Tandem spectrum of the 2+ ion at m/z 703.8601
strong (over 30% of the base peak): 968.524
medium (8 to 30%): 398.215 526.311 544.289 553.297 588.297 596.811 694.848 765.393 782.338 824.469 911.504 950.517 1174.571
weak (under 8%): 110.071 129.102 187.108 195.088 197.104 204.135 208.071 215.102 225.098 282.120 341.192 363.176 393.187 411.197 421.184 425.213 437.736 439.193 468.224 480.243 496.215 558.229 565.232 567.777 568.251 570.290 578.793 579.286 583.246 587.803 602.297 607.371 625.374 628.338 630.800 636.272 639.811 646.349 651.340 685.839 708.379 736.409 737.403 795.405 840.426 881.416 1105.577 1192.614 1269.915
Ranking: {"DVSHGSAQVKGHGK": "very high"}
Formula: C58H95N21O20
Error: -0.4 ppm
Explained intensity: 80%
Bonds covered: 12 of 13
Neutral mass: 1405.706 Da
Specificity: one end was not made by the enzyme
Order not shown by the fragments: A7-Q8
Explained peaks: y10 (968.524) | y11 2+ (553.297) | y9 (911.504) | y10-H2O (950.517) | prec-H2O 2+ (694.848) | y12 2+ (596.811) | y12-NH3 2+ (588.297) | b8 (782.338) | y4 (398.215) | y5 (526.311) | y8 (824.469) | y11-H2O 2+ (544.289) | y6 (625.374) | a4 (411.197) | b6 (583.246) | b12 2+ (602.297) | b4 (439.193) | b5 (496.215) | y3 (341.192) | b9 (881.416) | y12 (1192.614) | y11 (1105.577) | Imm-H (110.071) | internal-SH (225.098) | a2 (187.108) | y12-H2O 2+ (587.803) | y7-NH3 (736.409) | b4-H2O (421.184) | internal-HG (195.088) | y13 2+ (646.349) | y2 (204.135) | b13 2+ (630.800) | internal-SHG (282.120) | b7-H2O (636.272) | b2 (215.102) | internal-SH-CO (197.104) | b6-H2O (565.232) | y1-H2O (129.102)

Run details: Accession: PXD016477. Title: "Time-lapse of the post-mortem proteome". The specimen is from Mus musculus. This study follows the proteome of the mouse mandible (dentary) through post-mortem time to see which cellular pathways persist or change after death. Dentaries from adult male mice kept at 21 °C after death were collected at 1, 3, 6, 24, 96, 168 and 720 h post-mortem, with three or four dentaries per time point, and compared by label-free spectral counting. Experimental condition: strain: CBB6F1; material: mandible (dentary); genotype: wild type; treatment: post-mortem at 21 °C; time: 24 h post-mortem. Cleaved with trypsin. Measured on Q Exactive.